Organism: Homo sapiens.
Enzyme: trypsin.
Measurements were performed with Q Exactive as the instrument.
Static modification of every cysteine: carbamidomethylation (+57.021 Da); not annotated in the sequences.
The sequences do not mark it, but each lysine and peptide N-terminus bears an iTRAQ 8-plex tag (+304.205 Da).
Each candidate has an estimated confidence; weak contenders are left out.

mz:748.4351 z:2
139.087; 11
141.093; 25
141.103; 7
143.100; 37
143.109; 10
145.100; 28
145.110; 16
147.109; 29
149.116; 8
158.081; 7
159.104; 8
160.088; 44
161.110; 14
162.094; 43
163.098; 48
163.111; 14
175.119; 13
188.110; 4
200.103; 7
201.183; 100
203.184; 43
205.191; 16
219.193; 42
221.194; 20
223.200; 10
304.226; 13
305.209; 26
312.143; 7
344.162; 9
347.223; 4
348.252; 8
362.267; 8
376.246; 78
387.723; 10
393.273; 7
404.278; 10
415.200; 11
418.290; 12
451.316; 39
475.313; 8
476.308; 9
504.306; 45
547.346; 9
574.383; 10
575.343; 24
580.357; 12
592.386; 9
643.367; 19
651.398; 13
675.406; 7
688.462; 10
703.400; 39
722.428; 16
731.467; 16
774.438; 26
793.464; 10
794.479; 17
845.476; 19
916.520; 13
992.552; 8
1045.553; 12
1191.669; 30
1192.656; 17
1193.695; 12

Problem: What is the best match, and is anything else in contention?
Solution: AQAQAAAEK
Conf.: 99%
Next best: none in contention

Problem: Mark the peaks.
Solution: 376.246: b1, 504.306: b2, 703.400: b4, 451.316: y1, 774.438: b5, 305.209: intact tag, 575.343: b3, 845.476: b6, 722.428: y4, 916.520: b7, 651.398: y3, 1045.553: b8, 580.357: y2, 793.464: y5, 547.346: a3, 476.308: a2, 992.552: y7, 348.252: a1, 675.406: a4

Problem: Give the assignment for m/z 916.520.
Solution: That peak, m/z 916.520, is b7: the first 7 residues (AQAQAAA), charge 1+.

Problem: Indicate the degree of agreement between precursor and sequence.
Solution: Error in ppm: -4.0 (calculated m/z 748.4381).

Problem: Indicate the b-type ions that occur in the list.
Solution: b1, b2, b3, b4, b5, b6, b7 and b8.

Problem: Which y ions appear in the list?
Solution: y1, y2, y3, y4, y5 and y7.